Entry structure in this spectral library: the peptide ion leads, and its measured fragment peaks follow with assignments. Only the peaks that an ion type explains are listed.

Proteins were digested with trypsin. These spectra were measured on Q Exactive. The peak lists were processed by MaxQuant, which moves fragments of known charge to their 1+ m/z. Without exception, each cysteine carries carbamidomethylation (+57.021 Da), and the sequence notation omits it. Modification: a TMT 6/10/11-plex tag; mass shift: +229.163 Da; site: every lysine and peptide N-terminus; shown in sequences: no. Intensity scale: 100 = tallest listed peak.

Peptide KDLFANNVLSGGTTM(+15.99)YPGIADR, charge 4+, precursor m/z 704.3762
120.081 17 imm. F
136.076 19 imm. Y
158.093 6 y1-NH3
175.119 35 y1
230.170 26 whole tag
361.183 3 y3
531.289 7 y5
628.342 38 y6
702.455 18 b2
791.405 9 y7
815.539 10 b3
874.443 6 y8-CH4SO
934.613 5 a4
962.608 18 b4
975.490 4 y9-CH4SO
1005.651 3 a5
1033.645 15 b5
1119.693 6 a6
1147.688 47 b6
1233.737 17 a7
1244.704 6 b7-NH3
1261.731 100 b7
1277.613 5 y13-CH4SO
1332.805 9 a8
1343.775 3 b8-NH3
1360.800 31 b8
1473.884 9 b9
How sure: 99%